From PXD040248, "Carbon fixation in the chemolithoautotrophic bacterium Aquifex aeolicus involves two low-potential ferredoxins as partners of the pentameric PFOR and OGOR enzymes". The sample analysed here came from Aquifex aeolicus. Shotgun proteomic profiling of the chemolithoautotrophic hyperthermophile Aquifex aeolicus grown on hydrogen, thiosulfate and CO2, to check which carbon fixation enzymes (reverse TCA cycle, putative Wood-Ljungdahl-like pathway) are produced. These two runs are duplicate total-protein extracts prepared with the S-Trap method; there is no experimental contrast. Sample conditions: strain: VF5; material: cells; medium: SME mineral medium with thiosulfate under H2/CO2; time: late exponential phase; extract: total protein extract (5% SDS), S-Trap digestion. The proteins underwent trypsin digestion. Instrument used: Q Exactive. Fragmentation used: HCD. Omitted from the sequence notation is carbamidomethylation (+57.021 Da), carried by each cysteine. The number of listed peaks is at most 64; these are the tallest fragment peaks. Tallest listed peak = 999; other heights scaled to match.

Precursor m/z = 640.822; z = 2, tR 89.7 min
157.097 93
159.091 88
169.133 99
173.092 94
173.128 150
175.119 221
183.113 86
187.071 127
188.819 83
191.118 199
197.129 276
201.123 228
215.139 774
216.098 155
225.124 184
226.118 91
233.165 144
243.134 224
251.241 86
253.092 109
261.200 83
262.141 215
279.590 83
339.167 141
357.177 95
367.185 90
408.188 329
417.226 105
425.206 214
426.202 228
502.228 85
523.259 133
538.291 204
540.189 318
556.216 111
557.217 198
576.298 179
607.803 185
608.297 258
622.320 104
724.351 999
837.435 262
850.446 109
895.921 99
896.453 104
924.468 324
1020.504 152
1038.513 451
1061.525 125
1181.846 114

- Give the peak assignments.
  262.14: y2, 425.21: y3, 538.29: y4, 724.35: y6, 837.44: y7, 924.47: y8, 1038.51: y9, 576.30: y10++, 243.13: b2, 357.18: b3, 1020.50: y9-H2O, 225.12: b2-H2O, 339.17: b3-H2O, 426.20: b4-H2O, 215.14: a2, 173.13: int SL-CO, 183.11: int SL-H2O, 187.07: int GE, 201.12: int SL

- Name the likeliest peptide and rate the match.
  EINSLGEIYDK
Estimated confidence: 99%